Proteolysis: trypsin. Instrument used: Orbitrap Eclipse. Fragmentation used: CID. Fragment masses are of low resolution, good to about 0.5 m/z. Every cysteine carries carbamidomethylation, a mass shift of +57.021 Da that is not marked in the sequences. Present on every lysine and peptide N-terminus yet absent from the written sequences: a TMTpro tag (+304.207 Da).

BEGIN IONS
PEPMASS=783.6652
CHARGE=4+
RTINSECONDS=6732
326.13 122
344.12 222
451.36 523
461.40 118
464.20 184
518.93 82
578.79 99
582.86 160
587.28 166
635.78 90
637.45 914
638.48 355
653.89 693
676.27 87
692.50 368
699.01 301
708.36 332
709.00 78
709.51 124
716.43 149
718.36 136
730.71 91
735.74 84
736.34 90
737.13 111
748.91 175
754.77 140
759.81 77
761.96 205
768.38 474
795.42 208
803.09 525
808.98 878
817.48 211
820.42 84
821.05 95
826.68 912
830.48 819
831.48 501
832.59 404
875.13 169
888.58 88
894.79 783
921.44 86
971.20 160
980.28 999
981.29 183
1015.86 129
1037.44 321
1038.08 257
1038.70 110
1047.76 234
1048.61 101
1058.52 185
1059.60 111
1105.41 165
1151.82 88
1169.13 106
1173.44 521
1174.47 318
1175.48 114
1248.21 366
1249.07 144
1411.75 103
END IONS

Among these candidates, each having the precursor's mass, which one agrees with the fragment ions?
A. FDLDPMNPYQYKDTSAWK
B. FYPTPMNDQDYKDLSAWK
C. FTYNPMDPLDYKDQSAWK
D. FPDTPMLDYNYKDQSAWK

(C)
Matched fragment ions of the b and y series: 7 for A, 7 for B, 22 for C and 13 for D.

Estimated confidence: 0.99
Matched peaks: {"y1": 451.36, "y2": 637.45, "y3": 708.36, "y4": 795.42, "y8^2": 817.48, "y9^2": 875.13, "y11^2": 980.28, "y11^3": 653.89, "y12^2": 1037.44, "y14^2": 1151.82, "y14^3": 768.38, "b3": 716.43, "b4": 830.48, "b6": 1058.52, "b7": 1173.44, "b9^2": 692.50, "b12^2": 1047.76, "b13^2": 1105.41, "b14^2": 1169.13, "b16^2": 1248.21, "y11-H2O^2": 971.20, "y13^3 or y7^2": 735.74, "y6 or b12-H2O^2": 1038.70, "y2 13C": 638.48, "b6 13C": 1059.60, "b7 13C": 1174.47}